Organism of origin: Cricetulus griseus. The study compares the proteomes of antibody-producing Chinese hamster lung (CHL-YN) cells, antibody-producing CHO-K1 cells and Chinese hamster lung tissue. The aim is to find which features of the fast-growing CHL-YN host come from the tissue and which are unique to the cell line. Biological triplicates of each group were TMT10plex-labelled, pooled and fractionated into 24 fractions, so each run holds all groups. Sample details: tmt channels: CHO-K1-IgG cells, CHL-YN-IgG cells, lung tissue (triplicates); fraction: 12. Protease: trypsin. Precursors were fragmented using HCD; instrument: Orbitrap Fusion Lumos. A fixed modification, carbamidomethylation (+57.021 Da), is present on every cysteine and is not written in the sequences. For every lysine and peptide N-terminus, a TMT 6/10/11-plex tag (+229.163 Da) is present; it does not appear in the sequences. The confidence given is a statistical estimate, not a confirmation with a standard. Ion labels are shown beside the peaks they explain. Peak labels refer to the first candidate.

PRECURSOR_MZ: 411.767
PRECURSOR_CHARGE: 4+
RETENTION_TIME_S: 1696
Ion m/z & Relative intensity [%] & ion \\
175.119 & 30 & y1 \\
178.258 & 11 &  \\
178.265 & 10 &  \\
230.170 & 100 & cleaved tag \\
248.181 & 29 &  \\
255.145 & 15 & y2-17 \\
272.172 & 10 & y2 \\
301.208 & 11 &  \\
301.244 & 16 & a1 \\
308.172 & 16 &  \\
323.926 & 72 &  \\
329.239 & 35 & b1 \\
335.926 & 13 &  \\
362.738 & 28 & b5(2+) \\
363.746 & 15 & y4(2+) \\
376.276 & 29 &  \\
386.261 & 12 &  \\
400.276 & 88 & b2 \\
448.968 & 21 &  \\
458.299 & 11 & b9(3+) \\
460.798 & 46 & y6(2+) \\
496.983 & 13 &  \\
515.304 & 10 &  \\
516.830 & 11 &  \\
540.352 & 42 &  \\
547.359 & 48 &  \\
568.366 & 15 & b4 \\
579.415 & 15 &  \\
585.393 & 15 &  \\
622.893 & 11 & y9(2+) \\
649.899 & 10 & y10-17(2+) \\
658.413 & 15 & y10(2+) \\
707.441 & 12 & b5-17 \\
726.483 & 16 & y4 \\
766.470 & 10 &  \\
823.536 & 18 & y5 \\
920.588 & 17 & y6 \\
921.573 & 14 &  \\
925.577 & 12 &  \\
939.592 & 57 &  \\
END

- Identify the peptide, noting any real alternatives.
  VAPARPPPKPR
Confidence: confident, 99%

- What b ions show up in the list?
  b1, b2, b4, b5 and b9.

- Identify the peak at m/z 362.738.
  m/z 362.738 corresponds to b5(2+), i.e. the first 5 residues (VAPAR), charge 2+.

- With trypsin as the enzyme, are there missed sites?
  There are none.